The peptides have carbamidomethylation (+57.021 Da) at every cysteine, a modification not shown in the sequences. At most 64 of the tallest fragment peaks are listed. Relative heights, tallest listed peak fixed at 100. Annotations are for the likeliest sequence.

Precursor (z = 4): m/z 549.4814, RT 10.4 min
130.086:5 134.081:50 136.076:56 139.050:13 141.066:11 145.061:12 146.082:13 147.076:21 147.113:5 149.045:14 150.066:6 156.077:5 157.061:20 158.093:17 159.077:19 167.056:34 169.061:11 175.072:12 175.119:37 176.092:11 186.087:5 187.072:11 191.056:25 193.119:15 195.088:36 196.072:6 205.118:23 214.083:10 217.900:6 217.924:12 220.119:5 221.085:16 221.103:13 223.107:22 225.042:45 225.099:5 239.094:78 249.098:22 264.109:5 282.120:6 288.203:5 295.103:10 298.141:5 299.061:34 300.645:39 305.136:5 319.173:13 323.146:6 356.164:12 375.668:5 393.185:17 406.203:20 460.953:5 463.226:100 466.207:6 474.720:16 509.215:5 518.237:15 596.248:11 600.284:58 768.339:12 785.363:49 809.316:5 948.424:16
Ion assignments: 136.076 (Imm-Y), 145.061 (int GS), 147.076 (int SS-CO), 157.061 (int SS-H2O), 158.093 (y1-NH3), 175.072 (int SS), 175.119 (y1), 186.087 (int GQ), 195.088 (int HG), 264.109 (int HGS-H2O), 282.120 (int HGS), 300.645 (y6(2+)), 319.173 (y3), 323.146 (int QHG), 356.164 (y7-NH3(2+)), 393.185 (y8(2+)), 406.203 (y4), 463.226 (y5), 466.207 (y9-NH3(2+)), 474.720 (y9(2+)), 518.237 (y10(2+)), 600.284 (y6), 768.339 (y8-NH3), 785.363 (y8), 948.424 (y9)
Peptide candidates:
#1 (ac)-SEQHGSSSGSSSSYGQHGSGSR, probable
Formula: C84H127N31O39 | Explained intensity: 50% | Source protein: Hornerin (HRNR, Q86YZ3) | Position in protein: 970-991 | Taxon: Homo sapiens | Order not shown by the fragments: S1-S12, G15-Q16, G20-S21

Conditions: The sample originates from Homo sapiens. Aqueous humor proteins digested for shotgun proteomics; label-free LC-MS/MS on a Q Exactive; MaxQuant search and label-free quantitation. Recorded for this sample: material: aqueous humor; method: label-free shotgun LC-MS/MS, Q Exactive. The protease here was trypsin. For these spectra the fragmentation method was HCD.